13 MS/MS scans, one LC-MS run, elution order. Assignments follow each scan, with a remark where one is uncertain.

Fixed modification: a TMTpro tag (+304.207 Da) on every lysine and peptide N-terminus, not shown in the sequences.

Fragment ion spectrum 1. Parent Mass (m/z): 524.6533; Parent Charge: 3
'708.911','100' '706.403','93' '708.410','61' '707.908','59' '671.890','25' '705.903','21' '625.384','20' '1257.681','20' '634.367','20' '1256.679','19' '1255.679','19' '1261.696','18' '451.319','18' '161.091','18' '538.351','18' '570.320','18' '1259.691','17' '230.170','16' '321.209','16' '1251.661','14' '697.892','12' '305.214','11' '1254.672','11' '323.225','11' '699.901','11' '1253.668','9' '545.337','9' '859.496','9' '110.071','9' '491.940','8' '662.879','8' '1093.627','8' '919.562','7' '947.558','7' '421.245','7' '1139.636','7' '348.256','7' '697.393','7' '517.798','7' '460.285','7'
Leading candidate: RTIGSGASSK - 55%; another sequence or form - 45%
Explained peaks: [(625.384, "y3"), (451.319, "y1"), (538.351, "y2"), (305.214, "whole tag"), (545.337, "b2-17"), (859.496, "b6-17"), (919.562, "a7"), (947.558, "b7"), (517.798, "b8^2")]

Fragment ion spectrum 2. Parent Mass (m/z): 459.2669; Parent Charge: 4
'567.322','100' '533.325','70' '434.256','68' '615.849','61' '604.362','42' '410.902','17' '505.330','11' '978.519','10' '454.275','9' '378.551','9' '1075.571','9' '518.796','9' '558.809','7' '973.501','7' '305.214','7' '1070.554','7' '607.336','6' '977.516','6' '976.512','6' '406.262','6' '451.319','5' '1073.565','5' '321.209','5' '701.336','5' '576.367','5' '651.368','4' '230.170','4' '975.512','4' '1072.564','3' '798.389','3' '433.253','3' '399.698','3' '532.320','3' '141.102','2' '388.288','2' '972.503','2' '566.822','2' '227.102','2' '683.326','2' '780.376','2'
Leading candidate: EVAPPEYHRK - 99%
Mods: only the fixed ones | Molecular formula: C71[13C]14H134N18[15N]4O22 | Precursor error: -0.5 ppm | Explained intensity: 84% | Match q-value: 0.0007 | Peptide ends: one end was not made by the enzyme
Explained peaks: [(567.322, "y6^2"), (533.325, "b2"), (434.256, "b1"), (615.849, "y7^2"), (604.362, "b3"), (410.902, "y7^3"), (505.330, "a2"), (454.275, "y4^2"), (378.551, "y6^3"), (518.796, "y5^2"), (558.809, "y6-17^2"), (305.214, "whole tag"), (607.336, "y7-17^2"), (406.262, "a1"), (451.319, "y1"), (576.367, "a3"), (651.368, "y8^2"), (1072.564, "b7-18"), (227.102, "int PE"), (683.326, "int PEYHR"), (780.376, "int PPEYHR")]

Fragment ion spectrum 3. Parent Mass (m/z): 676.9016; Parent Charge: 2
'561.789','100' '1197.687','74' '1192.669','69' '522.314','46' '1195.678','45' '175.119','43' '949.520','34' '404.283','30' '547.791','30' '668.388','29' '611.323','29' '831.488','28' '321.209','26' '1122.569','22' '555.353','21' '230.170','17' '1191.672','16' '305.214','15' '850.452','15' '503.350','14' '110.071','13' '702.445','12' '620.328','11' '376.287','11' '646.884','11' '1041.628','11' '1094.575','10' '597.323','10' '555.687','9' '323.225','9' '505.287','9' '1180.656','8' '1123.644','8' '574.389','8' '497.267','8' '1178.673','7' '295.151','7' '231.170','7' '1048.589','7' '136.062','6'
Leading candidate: VVAQEPLHR - 99%
Mods: only the fixed ones | Molecular formula: C54[13C]7H102N16[15N]2O16 | Precursor error: -0.8 ppm | Explained intensity: 37% | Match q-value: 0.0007 | Peptide ends: one end was not made by the enzyme
Explained peaks: [(522.314, "y4"), (175.119, "y1"), (949.520, "y8"), (404.283, "b1"), (668.388, "prec-17^2"), (831.488, "b5"), (305.214, "whole tag"), (850.452, "y7"), (503.350, "b2"), (110.071, "H immonium"), (702.445, "b4"), (376.287, "a1"), (1041.628, "b7"), (505.287, "y4-17"), (574.389, "b3"), (1178.673, "b8"), (295.151, "y2-17")]

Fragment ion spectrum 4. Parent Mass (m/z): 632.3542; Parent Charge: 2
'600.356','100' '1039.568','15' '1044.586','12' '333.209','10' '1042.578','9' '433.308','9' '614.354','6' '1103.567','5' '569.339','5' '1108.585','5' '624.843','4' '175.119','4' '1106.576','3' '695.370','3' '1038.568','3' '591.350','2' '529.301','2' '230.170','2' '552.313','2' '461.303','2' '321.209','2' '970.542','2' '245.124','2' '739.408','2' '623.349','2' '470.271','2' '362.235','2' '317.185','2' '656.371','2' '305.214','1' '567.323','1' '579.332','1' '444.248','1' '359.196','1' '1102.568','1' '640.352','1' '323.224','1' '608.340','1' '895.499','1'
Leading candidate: GVM(+15.99)SPPLSR - 80%; another sequence or form - 20%
Explained peaks: [(600.356, "prec-64^2"), (433.308, "a2"), (569.339, "y5"), (175.119, "y1"), (695.370, "b4"), (552.313, "y5-17"), (461.303, "b2"), (245.124, "y2-17"), (739.408, "y7-64"), (623.349, "prec-18^2"), (362.235, "b1"), (656.371, "y6"), (305.214, "whole tag"), (608.340, "b3")]

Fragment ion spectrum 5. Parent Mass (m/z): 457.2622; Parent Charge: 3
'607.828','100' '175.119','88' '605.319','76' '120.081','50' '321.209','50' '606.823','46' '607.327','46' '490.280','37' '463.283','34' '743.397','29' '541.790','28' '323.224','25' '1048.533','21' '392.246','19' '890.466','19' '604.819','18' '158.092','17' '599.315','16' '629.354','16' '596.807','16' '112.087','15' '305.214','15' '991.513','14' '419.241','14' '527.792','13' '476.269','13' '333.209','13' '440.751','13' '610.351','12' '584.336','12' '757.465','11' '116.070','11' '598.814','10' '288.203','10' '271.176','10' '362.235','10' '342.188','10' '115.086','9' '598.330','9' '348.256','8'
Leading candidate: GTFNRAMLR - 99%
Mods: only the fixed ones | Molecular formula: C53[13C]7H101N17[15N]2O15S | Precursor error: +2.0 ppm | Explained intensity: 47% | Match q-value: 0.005 | Peptide ends: one end was not made by the enzyme
Explained peaks: [(175.119, "y1"), (120.081, "F immonium"), (490.280, "y4"), (463.283, "b2"), (743.397, "y6-17"), (541.790, "b7^2"), (890.466, "y7-17"), (158.092, "y1-17"), (629.354, "y5-17"), (112.087, "R-17 immonium"), (305.214, "whole tag"), (991.513, "y8-17"), (419.241, "y3"), (476.269, "b6^2"), (440.751, "b5^2"), (610.351, "b3"), (288.203, "y2"), (271.176, "y2-17"), (362.235, "b1"), (342.188, "int NRA"), (598.330, "b8^2")]

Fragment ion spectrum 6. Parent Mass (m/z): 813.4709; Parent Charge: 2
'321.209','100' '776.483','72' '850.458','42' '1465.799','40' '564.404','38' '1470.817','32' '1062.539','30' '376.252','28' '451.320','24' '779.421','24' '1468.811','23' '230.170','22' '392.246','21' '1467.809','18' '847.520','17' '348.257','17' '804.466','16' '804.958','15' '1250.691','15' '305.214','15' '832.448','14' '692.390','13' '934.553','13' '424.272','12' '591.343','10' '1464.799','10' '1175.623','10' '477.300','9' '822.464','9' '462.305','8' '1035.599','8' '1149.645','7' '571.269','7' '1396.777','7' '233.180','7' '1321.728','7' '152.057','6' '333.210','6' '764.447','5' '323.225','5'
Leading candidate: ATNTSAPDLK - 99%
Mods: only the fixed ones | Molecular formula: C58[13C]14H122N14[15N]4O23 | Precursor error: -0.5 ppm | Explained intensity: 57% | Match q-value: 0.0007 | Peptide ends: one end was not made by the enzyme
Explained peaks: [(776.483, "y4"), (850.458, "b6"), (564.404, "y2"), (1062.539, "b8"), (376.252, "b1"), (451.320, "y1"), (779.421, "b5"), (847.520, "y5"), (348.257, "a1"), (804.466, "prec-18^2"), (804.958, "prec-17^2"), (1250.691, "y9"), (305.214, "whole tag"), (832.448, "b6-18"), (692.390, "b4"), (934.553, "y6"), (591.343, "b3"), (1175.623, "b9"), (477.300, "b2"), (822.464, "a6"), (1035.599, "y7"), (1149.645, "y8")]

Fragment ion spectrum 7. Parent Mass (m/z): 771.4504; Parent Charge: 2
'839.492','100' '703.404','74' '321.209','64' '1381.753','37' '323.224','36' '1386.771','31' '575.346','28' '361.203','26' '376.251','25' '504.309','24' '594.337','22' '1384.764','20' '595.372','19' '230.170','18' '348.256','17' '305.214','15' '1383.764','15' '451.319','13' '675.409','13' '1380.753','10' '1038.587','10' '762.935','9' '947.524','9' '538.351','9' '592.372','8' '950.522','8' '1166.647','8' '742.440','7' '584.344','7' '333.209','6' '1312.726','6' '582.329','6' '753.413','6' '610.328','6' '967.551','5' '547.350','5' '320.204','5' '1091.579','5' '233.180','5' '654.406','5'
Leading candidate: AQAQPFGSK - 99%
Mods: only the fixed ones | Molecular formula: C57[13C]14H114N14[15N]4O19 | Precursor error: +0.2 ppm | Explained intensity: 54% | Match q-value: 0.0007 | Peptide ends: one end was not made by the enzyme
Explained peaks: [(839.492, "y5"), (703.404, "b4"), (575.346, "b3"), (376.251, "b1"), (504.309, "b2"), (595.372, "y3"), (348.256, "a1"), (305.214, "whole tag"), (451.319, "y1"), (675.409, "a4"), (1038.587, "y7"), (762.935, "prec-17^2"), (947.524, "b6"), (538.351, "y2"), (950.522, "y6-17"), (1166.647, "y8"), (742.440, "y4"), (967.551, "y6"), (547.350, "a3"), (1091.579, "b8")]

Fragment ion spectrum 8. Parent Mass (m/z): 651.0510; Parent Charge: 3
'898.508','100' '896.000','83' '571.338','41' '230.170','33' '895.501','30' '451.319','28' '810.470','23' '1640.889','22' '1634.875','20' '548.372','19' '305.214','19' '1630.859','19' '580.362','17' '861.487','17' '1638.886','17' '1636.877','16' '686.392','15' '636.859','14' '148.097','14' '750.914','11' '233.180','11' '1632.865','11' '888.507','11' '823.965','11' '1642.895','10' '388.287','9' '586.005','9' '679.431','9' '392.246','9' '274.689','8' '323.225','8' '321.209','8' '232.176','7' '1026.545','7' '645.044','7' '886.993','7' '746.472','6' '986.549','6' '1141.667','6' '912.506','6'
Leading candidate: STKTDMVEK - 99%
Mods: only the fixed ones | Molecular formula: C66[13C]21H150N14[15N]6O26S | Precursor error: +1.8 ppm | Explained intensity: 28% | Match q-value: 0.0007 | Peptide ends: one end was not made by the enzyme
Explained peaks: [(571.338, "b5^2"), (451.319, "y1"), (810.470, "y4"), (305.214, "whole tag"), (580.362, "y2"), (686.392, "b7^2"), (636.859, "b6^2"), (750.914, "b8^2"), (679.431, "y3"), (392.246, "b1"), (1026.545, "y6"), (645.044, "prec-18^3"), (1141.667, "b5")]

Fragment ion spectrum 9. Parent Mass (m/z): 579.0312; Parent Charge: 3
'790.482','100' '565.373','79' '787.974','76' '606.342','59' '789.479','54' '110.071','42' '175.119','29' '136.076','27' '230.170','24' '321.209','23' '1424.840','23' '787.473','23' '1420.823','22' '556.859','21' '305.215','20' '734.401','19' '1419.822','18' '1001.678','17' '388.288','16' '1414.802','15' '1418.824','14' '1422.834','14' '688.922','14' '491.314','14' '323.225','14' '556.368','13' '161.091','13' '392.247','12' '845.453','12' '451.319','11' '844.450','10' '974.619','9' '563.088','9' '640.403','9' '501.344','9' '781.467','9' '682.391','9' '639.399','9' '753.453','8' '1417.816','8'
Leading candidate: SVDQPLKIAR - 99%
Mods: only the fixed ones | Molecular formula: C65[13C]14H137N17[15N]4O21 | Precursor error: +4.0 ppm | Explained intensity: 32% | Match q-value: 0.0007 | Peptide ends: one end was not made by the enzyme
Explained peaks: [(565.373, "y7^2"), (606.342, "b3"), (175.119, "y1"), (556.859, "y7-17^2"), (305.215, "whole tag"), (734.401, "b4"), (1001.678, "y6"), (688.922, "b7^2"), (491.314, "b2"), (392.247, "b1"), (501.344, "y6^2")]

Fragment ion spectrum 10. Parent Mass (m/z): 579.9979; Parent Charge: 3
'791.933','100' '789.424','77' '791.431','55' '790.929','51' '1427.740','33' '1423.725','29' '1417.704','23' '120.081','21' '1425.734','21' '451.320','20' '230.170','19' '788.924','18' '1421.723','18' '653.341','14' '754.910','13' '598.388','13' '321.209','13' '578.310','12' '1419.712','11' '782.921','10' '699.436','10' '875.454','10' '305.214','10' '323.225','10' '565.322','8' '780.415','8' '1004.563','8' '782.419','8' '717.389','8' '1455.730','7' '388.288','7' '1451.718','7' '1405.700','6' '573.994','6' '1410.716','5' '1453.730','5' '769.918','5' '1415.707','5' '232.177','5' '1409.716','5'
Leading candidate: GTDRTGFTFK - 90%
Mods: only the fixed ones | Molecular formula: C66[13C]14H126N16[15N]4O22 | Precursor error: +0.7 ppm | Explained intensity: 15% | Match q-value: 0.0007 | Peptide ends: one end was not made by the enzyme
Explained peaks: [(120.081, "F immonium"), (451.320, "y1"), (598.388, "y2"), (578.310, "b3"), (699.436, "y3"), (875.454, "b6-17"), (305.214, "whole tag"), (717.389, "b4-17"), (573.994, "prec-18^3")]

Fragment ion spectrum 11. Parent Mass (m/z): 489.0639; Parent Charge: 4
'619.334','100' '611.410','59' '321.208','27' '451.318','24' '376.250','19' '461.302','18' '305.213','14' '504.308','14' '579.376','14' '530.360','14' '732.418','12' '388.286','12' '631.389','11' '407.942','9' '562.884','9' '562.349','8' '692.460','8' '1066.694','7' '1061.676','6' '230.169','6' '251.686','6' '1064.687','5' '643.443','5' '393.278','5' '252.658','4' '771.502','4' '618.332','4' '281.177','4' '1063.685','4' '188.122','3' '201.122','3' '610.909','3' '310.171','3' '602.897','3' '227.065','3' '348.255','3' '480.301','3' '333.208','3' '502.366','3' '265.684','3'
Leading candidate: AQDIPKLQK - 99%
Mods: only the fixed ones | Molecular formula: C70[13C]21H156N16[15N]6O23 | Precursor error: +1.3 ppm | Explained intensity: 71% | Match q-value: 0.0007 | Peptide ends: one end was not made by the enzyme
Explained peaks: [(619.334, "b3"), (611.410, "y5^2"), (451.318, "y1"), (376.250, "b1"), (305.213, "whole tag"), (504.308, "b2"), (579.376, "y2"), (530.360, "int PK"), (732.418, "b4"), (631.389, "b6^2"), (407.942, "y5^3"), (562.884, "y4^2"), (562.349, "y2-17"), (692.460, "y3"), (643.443, "int IPK"), (771.502, "int PKLQ"), (602.897, "y5-17^2"), (348.255, "a1"), (502.366, "int PK-28")]

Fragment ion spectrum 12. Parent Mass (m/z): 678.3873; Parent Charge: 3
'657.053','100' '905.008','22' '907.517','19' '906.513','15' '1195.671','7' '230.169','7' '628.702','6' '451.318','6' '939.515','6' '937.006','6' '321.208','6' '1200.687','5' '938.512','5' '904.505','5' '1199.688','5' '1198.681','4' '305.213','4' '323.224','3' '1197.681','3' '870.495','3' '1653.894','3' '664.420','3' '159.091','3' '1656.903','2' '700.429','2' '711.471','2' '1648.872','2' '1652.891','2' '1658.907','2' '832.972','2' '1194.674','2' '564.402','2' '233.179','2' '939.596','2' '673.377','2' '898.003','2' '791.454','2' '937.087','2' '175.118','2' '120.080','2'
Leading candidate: M(+15.99)QIAWSREFLK - 70%; another sequence or form - 30%
Explained peaks: [(657.053, "prec-64^3"), (451.318, "y1"), (305.213, "whole tag"), (159.091, "W immonium"), (700.429, "b4-64"), (711.471, "y3"), (564.402, "y2"), (791.454, "y10^2"), (120.080, "F immonium")]

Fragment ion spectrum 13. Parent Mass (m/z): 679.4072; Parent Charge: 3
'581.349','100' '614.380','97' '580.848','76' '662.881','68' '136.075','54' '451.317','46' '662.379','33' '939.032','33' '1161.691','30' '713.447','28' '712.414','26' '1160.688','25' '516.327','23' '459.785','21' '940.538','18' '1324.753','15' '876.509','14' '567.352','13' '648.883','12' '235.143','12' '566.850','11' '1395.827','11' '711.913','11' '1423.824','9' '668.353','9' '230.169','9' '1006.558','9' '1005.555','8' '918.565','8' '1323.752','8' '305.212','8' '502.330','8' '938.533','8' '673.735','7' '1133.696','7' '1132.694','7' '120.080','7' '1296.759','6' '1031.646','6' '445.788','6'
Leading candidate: RTIATALEYVYK - 99%
Mods: only the fixed ones | Molecular formula: C82[13C]14H156N18[15N]4O25 | Precursor error: +1.7 ppm | Explained intensity: 68% | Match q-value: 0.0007 | Peptide ends: one end was not made by the enzyme
Explained peaks: [(581.349, "b8^2 M+1"), (614.380, "y2"), (580.848, "b8^2"), (136.075, "Y immonium"), (451.317, "y1"), (662.379, "b9^2"), (1161.691, "b8 M+1"), (713.447, "y3"), (1160.688, "b8"), (516.327, "b7^2"), (459.785, "b6^2"), (876.509, "y4"), (711.913, "b10^2"), (1006.558, "y5 M+1"), (1005.555, "y5"), (918.565, "b6"), (1323.752, "b9"), (305.212, "whole tag"), (1133.696, "a8 M+1"), (1132.694, "a8"), (1031.646, "b7")]

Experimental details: Species sampled: Homo sapiens. Sample conditions: strain: SK-MEL-28; material: melanoma cells. The peptides come from proteins digested with trypsin. Fragmentation was carried out by HCD, with Orbitrap Exploris 480 as the instrument.